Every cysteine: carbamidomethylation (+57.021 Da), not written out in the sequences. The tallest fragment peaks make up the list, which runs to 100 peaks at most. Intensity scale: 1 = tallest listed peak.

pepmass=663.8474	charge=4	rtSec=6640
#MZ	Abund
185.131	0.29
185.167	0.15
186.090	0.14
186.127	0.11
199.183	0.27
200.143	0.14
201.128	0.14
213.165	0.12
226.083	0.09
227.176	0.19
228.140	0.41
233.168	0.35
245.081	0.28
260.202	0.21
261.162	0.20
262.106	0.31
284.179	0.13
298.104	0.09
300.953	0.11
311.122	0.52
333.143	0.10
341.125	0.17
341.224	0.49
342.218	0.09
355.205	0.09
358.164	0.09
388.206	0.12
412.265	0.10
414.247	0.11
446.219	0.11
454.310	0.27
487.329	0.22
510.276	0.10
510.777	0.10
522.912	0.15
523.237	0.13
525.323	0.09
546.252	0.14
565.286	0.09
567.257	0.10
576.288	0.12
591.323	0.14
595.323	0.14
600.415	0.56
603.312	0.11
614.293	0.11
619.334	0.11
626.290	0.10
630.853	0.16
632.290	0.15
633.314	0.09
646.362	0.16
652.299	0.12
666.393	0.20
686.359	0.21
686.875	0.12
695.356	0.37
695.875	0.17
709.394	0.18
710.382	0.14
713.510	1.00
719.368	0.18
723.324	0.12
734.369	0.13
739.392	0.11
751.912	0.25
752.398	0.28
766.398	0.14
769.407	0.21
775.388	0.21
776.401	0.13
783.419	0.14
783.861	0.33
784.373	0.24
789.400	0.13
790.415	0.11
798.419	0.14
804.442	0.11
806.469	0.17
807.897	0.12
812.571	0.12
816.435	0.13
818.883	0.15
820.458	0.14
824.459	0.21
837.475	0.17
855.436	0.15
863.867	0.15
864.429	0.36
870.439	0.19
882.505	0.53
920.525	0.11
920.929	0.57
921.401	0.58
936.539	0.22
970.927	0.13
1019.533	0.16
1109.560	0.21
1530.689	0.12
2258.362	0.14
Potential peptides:
#1 (+42.01)-MHPDLSPHLHTEECNVLINLLK 90%
Elemental formula: C116H186N32O35S2
Calculated monoisotopic mass: 2651.3200 Da
Precursor mass error: +15.3 ppm
Cleavages seen: 10 of 21
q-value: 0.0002
Source protein: COX assembly mitochondrial protein 2 homolog (CMC2, Q9NRP2)
Species: Homo sapiens
Measured neutral mass: 2651.360 Da
Fragment matches:
260.202 y2
262.106 b4^2
311.122 b2
487.329 y4
522.912 b13^3
600.415 y5
713.510 y6
723.324 b6
783.419 y13-NH3^2
783.861 b13^2
812.571 y7
863.867 b14^2

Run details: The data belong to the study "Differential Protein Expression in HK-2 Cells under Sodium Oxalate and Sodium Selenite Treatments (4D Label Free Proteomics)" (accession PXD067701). The biological source of the sample is Homo sapiens. Recorded for this sample: strain: HK-2; material: cells. Proteins were digested with trypsin. MS/MS on Q Exactive, fragmentation by HCD.